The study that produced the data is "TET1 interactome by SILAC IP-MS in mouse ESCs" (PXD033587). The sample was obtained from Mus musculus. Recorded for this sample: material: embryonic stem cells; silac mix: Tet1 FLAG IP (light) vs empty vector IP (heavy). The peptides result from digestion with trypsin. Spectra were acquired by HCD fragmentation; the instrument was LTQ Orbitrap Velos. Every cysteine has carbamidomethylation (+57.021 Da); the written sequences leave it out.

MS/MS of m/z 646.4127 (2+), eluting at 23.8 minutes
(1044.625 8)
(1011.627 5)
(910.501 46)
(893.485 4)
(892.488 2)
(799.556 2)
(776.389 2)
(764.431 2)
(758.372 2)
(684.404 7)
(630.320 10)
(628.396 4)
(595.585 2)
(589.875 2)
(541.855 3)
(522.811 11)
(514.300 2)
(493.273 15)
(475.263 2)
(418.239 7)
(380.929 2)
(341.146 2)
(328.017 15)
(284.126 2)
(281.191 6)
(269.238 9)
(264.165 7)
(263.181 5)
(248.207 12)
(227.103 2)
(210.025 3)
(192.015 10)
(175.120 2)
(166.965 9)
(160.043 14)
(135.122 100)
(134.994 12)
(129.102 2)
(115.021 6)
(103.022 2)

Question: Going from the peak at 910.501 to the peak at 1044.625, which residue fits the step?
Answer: Spacing 134.124 -> lysine (K) with a heavy SILAC label, residue mass 134.115.

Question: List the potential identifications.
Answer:
1) IK(+6)K(+6)PEGK(+6)PDQK(+6) [99%]

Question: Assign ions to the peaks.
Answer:
- y1-H2O, 135.122
- b2, 248.207
- y2-H2O, 263.181
- y2-NH3, 264.165
- y2, 281.191
- internal-PEG, 284.126
- internal-PDQ, 341.146
- internal-K(+6)PEG, 418.239
- y4-H2O, 475.263
- y4, 493.273
- y9-NH3²⁺, 514.300
- y9²⁺, 522.811
- y10²⁺, 589.875
- internal-PEGK(+6)PD, 630.320
- y6, 684.404
- b7, 799.556
- y8-H2O, 892.488
- y8-NH3, 893.485
- y8, 910.501
- b9, 1011.627
- y9, 1044.625

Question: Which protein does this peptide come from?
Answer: Matrin-3 (Matr3, Q8K310), residues 477 to 487 (other genes whose proteins hold it: 1).

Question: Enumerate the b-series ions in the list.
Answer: b2, b7 and b9.

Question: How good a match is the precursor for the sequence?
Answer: With a calculated m/z of 646.4123, the error comes to +0.6 ppm.